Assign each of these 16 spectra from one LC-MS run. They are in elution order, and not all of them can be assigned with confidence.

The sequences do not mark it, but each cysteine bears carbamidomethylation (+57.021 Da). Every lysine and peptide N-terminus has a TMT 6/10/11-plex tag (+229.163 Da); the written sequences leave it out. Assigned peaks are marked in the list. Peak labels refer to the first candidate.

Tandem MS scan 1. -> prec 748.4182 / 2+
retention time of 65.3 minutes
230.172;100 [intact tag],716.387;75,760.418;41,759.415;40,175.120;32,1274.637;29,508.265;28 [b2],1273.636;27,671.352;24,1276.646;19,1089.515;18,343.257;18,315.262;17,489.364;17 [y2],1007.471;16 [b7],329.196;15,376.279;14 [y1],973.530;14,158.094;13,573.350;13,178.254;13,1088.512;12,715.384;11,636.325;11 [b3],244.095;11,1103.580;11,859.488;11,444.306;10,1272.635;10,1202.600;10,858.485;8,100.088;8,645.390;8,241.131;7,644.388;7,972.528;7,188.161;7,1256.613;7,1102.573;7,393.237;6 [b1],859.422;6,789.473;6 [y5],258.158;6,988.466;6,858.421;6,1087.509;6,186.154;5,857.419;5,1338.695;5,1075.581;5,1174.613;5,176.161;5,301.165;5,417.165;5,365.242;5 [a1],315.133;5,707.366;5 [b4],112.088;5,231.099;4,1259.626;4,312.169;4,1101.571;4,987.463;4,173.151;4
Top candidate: YDQAGQDIK
Match probability: 90%
Formula: C60[13C]8H108N14[15N]2O21
Calculated mass: 1494.8084 Da
Precursor mass error: +9.0 ppm
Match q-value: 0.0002
Likely interfering peptide: LTEADVNEAM(+15.99)R/2 at m/z 747.38, with 175.120 y1 | 444.306 b2 | 573.350 b3 | 644.388 b4 | 759.415 b5 | 858.485 b6 | 972.528 b7 | 1101.571 b8

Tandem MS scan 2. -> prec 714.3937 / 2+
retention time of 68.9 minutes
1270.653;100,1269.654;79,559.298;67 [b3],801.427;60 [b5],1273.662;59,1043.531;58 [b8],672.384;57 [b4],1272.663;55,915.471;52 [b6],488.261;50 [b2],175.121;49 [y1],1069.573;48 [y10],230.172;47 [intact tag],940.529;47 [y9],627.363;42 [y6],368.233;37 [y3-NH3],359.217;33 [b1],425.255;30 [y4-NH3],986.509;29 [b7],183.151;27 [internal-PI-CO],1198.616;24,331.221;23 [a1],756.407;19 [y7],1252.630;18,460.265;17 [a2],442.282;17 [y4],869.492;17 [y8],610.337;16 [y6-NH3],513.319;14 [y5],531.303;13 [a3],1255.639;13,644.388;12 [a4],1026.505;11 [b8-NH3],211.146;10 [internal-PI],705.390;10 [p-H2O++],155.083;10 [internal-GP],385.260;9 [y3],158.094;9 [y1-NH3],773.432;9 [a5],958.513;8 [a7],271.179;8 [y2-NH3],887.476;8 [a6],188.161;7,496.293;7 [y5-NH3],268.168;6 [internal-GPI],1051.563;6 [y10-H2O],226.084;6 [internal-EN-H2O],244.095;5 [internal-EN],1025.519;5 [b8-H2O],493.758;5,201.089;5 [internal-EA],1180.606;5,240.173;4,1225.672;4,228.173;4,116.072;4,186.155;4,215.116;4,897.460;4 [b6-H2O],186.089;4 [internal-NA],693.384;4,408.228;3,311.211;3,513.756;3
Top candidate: EEAIENAGPIR
Match probability: 99%
Formula: C58[13C]4H103N16[15N]O21
Calculated mass: 1426.7619 Da
Precursor mass error: +7.7 ppm
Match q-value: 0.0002

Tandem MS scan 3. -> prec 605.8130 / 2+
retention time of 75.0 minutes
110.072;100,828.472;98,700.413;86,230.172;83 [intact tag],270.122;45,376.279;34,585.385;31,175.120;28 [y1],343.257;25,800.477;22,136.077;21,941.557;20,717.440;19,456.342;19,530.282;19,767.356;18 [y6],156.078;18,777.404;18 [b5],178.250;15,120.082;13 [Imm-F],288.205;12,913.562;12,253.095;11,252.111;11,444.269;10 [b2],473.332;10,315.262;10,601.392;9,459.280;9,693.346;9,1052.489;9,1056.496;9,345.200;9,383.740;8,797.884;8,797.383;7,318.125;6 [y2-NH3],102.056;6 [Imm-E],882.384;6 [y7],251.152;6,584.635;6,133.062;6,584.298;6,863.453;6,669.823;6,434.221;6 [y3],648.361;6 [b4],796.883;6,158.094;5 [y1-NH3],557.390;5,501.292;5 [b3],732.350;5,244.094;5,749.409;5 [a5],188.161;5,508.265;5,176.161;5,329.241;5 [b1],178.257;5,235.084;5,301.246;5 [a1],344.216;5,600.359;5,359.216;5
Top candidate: VDGFEVCR
Match probability: 90%
Formula: C49[13C]4H84N13[15N]O16S
Calculated mass: 1209.6015 Da
Precursor mass error: +8.2 ppm
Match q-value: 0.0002

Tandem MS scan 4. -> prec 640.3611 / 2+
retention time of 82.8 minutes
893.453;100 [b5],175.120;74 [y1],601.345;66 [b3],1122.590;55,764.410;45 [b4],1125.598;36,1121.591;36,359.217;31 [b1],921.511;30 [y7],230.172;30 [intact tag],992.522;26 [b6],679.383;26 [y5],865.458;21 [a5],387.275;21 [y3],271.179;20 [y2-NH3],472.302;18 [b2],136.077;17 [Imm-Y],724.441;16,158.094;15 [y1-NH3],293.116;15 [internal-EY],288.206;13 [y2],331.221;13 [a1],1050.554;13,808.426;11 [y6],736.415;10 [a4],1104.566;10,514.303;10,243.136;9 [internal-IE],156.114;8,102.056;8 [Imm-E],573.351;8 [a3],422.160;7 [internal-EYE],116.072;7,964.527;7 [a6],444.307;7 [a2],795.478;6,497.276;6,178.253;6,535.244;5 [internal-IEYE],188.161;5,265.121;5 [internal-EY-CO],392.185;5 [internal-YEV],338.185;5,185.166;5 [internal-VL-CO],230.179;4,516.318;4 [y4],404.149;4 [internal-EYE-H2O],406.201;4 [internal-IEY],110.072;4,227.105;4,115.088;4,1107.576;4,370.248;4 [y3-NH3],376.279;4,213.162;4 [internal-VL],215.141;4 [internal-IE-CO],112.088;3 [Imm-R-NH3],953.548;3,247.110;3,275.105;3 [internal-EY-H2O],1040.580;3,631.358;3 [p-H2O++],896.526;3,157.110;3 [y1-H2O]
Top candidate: EIEYEVLR
Match probability: 99%
Formula: C55[13C]4H95N12[15N]O18
Calculated mass: 1278.7023 Da
Precursor mass error: +4.2 ppm
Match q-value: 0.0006

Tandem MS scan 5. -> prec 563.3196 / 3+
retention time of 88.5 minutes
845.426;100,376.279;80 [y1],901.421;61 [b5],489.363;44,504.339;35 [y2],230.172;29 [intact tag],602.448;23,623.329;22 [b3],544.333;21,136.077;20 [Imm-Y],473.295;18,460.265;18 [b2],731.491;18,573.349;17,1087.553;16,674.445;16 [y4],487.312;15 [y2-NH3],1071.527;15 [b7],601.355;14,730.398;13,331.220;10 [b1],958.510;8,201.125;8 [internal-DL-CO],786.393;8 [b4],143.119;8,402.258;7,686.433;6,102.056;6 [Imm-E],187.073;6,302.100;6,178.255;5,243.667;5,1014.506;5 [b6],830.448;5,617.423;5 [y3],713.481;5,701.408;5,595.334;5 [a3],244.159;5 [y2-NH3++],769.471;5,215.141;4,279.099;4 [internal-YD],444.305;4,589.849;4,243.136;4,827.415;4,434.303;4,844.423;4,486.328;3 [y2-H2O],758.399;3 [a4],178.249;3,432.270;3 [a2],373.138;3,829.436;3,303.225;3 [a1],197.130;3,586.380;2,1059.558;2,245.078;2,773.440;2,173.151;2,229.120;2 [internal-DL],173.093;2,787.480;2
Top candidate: TEYYDLGLQK
Match probability: 99%
Formula: C72[13C]8H124N14[15N]2O23
Calculated mass: 1686.9234 Da
Precursor mass error: +8.0 ppm
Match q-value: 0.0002

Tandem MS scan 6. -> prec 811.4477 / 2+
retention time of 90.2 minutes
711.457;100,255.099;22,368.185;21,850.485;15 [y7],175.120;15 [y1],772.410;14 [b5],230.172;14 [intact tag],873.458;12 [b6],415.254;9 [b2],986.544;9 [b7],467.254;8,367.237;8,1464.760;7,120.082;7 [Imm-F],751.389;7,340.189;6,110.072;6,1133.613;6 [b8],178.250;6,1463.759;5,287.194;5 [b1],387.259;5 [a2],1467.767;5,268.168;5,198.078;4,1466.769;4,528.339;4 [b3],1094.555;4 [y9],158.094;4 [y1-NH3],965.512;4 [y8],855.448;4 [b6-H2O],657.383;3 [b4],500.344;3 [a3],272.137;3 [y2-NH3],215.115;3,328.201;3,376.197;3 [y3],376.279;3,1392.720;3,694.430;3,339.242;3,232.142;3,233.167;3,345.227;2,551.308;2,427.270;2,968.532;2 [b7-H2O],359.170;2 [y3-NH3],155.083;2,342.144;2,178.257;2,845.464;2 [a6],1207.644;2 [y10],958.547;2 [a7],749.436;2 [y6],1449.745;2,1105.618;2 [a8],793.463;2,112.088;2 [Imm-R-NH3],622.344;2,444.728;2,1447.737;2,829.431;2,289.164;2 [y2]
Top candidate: GQIEDTLFISNR
Match probability: 99%
Formula: C68[13C]4H117N18[15N]O23
Calculated mass: 1620.8674 Da
Precursor mass error: +8.3 ppm
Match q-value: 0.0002

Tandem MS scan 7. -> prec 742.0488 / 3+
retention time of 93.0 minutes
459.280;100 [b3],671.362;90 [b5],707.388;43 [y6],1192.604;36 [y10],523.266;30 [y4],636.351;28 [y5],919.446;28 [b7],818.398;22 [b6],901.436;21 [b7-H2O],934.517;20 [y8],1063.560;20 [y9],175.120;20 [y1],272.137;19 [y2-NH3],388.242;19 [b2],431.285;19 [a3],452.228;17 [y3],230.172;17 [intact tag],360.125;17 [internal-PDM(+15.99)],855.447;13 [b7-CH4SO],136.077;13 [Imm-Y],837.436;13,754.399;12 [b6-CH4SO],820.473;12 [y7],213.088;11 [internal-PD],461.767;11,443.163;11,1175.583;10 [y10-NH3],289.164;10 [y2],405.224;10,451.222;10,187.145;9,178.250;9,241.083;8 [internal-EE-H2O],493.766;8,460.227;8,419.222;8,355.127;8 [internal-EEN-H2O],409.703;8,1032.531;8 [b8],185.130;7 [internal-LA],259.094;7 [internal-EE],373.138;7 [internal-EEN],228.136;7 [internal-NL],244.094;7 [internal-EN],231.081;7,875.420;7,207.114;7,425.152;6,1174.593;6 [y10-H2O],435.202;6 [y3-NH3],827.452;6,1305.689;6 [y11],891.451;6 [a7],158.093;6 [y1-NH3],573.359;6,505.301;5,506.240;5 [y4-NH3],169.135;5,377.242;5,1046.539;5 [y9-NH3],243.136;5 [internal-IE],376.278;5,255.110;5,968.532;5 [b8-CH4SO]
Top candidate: GTAPDM(+15.99)TIEENLALAYNR
Match probability: 99%
Formula: C92[13C]4H155N24[15N]O33S
Calculated mass: 2223.1044 Da
Precursor mass error: +9.0 ppm
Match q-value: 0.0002

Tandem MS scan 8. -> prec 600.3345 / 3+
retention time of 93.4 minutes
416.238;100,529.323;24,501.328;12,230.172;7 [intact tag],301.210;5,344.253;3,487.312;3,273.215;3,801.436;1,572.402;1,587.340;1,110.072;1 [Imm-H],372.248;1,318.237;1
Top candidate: DEAWLHELEAK
Match probability: 60%

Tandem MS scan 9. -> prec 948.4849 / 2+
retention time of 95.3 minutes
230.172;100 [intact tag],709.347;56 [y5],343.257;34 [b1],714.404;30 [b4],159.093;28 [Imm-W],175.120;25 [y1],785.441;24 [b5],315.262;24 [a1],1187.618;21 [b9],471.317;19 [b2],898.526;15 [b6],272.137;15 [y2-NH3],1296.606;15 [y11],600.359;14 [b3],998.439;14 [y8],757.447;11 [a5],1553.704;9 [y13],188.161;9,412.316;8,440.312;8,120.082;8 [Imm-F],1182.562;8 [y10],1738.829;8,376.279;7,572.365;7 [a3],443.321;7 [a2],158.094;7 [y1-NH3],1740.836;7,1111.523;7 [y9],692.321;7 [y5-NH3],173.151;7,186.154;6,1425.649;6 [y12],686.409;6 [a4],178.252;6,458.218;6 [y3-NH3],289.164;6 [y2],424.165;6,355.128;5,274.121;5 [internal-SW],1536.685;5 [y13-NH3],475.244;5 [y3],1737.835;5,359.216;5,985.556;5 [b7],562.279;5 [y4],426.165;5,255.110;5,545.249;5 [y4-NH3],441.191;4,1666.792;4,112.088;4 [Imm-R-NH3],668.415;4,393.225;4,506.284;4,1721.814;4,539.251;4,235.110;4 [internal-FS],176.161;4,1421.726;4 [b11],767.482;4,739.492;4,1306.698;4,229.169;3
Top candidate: LQENALSSDFSWNR
Match probability: 99%
Formula: C80[13C]4H127N22[15N]O27
Calculated mass: 1894.9376 Da
Precursor mass error: +9.3 ppm
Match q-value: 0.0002

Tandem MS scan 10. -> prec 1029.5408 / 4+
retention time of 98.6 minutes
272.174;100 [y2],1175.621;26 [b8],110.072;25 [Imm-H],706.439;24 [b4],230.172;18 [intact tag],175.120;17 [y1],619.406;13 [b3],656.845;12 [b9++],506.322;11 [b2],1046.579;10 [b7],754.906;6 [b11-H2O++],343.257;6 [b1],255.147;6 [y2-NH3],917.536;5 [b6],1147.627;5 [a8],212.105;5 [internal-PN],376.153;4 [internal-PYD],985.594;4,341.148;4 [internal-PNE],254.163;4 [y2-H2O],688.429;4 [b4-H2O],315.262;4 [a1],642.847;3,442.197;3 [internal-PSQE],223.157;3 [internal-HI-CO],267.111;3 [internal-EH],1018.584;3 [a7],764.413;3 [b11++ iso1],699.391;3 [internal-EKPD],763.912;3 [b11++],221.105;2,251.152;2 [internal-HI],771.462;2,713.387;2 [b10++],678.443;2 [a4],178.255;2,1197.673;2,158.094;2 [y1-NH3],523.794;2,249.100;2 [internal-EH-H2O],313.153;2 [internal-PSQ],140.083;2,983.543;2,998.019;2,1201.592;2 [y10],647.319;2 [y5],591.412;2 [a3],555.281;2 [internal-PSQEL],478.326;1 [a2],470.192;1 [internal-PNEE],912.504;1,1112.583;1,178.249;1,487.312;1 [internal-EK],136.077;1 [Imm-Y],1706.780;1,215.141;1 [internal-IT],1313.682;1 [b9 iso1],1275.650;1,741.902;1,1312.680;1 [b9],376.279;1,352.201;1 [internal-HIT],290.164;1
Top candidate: LYLSPNEEHITIANVEKPDEYPSQELPYDPR
Match probability: 90%
Formula: C180[13C]8H286N42[15N]2O59
Calculated mass: 4114.0941 Da
Precursor mass error: +9.7 ppm
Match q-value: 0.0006

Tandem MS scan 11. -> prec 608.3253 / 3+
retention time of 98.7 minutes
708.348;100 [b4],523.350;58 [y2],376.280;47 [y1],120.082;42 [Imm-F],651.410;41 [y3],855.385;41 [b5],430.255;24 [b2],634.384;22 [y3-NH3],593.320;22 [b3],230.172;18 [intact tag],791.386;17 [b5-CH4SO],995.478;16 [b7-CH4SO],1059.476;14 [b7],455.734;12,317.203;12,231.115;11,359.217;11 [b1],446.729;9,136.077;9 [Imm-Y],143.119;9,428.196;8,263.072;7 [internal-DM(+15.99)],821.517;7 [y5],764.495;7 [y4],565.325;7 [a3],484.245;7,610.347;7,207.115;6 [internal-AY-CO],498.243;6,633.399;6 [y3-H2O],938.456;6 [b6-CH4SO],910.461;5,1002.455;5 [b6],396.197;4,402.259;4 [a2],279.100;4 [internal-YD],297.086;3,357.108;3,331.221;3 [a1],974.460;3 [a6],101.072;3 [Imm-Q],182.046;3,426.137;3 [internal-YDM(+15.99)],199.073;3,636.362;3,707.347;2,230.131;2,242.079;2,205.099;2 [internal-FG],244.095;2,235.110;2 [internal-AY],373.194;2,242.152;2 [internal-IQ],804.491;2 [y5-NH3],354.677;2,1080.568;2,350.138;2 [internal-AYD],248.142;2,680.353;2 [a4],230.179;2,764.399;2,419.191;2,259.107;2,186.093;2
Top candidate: EAYDM(+15.99)FGIQFK
Match probability: 99%
Formula: C79[13C]8H129N15[15N]2O23S
Calculated mass: 1821.9377 Da
Precursor mass error: +9.0 ppm
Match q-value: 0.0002

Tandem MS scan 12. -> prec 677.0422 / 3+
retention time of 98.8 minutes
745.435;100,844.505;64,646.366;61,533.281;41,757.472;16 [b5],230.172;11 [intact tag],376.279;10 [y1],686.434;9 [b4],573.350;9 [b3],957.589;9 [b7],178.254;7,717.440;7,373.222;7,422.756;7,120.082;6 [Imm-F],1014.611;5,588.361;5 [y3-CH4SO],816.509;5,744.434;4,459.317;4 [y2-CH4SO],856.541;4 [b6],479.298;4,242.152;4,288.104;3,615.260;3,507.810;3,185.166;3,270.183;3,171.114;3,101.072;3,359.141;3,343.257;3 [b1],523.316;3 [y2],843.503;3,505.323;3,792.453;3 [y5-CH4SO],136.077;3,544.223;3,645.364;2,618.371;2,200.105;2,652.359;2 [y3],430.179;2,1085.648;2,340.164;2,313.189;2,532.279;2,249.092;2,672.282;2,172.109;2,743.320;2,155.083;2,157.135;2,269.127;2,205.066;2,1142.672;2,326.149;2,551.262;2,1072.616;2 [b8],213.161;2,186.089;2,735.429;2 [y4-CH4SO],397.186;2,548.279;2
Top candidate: ITELAVTDTGFEM(+15.99)K
Match probability: 90%
Formula: C84[13C]8H151N17[15N]2O29S
Calculated mass: 2028.0855 Da
Precursor mass error: +9.5 ppm
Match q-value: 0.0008

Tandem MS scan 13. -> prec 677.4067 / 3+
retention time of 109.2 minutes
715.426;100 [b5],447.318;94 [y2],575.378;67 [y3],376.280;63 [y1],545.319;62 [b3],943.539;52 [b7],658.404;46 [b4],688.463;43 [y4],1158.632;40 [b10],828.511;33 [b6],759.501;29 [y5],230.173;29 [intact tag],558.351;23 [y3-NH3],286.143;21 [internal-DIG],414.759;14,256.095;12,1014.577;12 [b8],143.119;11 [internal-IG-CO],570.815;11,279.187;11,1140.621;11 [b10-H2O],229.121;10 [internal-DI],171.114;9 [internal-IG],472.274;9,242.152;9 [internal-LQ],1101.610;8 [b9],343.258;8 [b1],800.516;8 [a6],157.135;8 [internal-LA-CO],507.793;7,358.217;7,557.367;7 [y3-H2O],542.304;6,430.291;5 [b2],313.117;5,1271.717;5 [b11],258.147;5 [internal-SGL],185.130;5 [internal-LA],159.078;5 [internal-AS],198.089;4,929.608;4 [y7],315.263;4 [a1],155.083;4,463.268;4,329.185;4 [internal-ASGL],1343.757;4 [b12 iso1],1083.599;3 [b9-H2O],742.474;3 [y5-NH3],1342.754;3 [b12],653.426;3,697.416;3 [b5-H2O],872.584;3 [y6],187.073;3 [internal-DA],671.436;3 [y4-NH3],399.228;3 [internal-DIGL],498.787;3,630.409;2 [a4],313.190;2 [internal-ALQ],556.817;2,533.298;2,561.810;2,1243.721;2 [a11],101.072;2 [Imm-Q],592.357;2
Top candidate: LSDIGLDASGLALQAK
Match probability: 99%
Formula: C84[13C]8H158N20[15N]2O28
Calculated mass: 2029.1825 Da
Precursor mass error: +7.8 ppm
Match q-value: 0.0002

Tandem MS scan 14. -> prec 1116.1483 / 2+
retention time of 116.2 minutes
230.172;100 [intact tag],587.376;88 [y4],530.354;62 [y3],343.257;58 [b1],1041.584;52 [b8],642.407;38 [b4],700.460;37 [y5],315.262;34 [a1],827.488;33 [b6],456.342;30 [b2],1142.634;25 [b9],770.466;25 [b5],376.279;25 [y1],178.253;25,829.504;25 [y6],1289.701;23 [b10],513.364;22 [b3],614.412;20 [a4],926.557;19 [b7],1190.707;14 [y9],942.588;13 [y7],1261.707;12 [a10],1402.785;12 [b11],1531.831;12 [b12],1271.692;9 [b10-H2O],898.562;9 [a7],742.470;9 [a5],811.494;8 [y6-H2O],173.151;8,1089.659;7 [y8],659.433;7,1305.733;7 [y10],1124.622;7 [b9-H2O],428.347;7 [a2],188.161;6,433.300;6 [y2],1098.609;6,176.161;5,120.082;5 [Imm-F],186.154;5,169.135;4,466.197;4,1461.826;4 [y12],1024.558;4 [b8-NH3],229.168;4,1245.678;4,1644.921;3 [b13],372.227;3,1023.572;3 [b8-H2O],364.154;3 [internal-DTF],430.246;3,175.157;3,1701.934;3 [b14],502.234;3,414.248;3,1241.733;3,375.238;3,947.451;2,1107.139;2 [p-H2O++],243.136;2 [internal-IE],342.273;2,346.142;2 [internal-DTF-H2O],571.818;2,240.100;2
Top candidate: LLGEQGVDTFIELGPGK
Match probability: 99%
Formula: C96[13C]8H169N21[15N]2O30
Calculated mass: 2230.2615 Da
Precursor mass error: +9.2 ppm
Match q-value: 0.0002

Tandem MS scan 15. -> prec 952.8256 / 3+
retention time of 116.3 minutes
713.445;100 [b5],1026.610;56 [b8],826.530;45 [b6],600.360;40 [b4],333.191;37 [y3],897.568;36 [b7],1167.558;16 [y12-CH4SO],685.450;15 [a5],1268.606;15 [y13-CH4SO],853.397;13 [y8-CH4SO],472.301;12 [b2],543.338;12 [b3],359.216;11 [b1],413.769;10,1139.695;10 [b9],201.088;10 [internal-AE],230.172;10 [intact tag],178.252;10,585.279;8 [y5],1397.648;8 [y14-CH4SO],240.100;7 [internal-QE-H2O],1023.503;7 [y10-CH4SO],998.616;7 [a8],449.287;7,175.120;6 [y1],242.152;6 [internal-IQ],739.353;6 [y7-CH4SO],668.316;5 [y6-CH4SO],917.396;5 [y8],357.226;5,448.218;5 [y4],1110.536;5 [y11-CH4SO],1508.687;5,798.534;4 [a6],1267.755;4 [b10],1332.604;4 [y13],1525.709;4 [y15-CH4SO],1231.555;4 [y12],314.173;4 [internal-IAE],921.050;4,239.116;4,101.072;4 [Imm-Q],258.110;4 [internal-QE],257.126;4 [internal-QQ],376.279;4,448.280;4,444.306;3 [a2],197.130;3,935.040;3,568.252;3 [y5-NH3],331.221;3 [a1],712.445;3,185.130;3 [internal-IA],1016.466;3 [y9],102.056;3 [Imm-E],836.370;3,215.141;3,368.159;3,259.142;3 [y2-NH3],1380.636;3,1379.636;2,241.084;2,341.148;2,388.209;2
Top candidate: EIAGLIAEIQQETGSAVNAM(+15.99)HDGTR
Match probability: 99%
Formula: C116[13C]4H199N34[15N]O43S
Calculated mass: 2855.4286 Da
Precursor mass error: +9.2 ppm
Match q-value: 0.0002

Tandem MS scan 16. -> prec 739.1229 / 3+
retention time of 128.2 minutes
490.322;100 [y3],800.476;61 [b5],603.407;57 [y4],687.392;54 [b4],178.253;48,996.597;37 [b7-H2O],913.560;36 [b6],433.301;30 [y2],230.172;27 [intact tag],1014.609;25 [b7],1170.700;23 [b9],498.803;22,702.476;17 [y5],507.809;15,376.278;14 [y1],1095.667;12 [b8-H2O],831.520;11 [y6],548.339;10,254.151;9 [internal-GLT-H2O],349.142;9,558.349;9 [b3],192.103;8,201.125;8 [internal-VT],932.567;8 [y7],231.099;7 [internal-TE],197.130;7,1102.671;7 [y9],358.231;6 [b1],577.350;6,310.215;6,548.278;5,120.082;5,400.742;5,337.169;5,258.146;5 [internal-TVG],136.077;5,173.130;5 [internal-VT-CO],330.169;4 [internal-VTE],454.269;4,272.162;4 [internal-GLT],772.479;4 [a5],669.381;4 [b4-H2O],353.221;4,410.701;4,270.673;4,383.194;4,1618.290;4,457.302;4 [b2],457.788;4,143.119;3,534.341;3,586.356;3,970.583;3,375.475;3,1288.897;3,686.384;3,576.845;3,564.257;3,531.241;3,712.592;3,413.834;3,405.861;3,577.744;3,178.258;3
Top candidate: QVTELLTVGLTEVIGGK
Match probability: 99%
Formula: C94[13C]8H177N21[15N]2O30
Calculated mass: 2214.3241 Da
Precursor mass error: +10.3 ppm
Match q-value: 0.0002

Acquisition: Sample: Desulfitobacterium hafniense DCB-2. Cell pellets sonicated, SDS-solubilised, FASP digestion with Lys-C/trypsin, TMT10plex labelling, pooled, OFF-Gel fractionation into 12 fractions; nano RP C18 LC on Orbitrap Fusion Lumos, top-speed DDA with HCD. Sample details: strain: DCB-2; material: cells; extract: OFF-Gel peptide fraction; fraction: 01. Protease: trypsin. The measurements used Orbitrap Fusion Lumos as the mass spectrometer and HCD for fragmentation.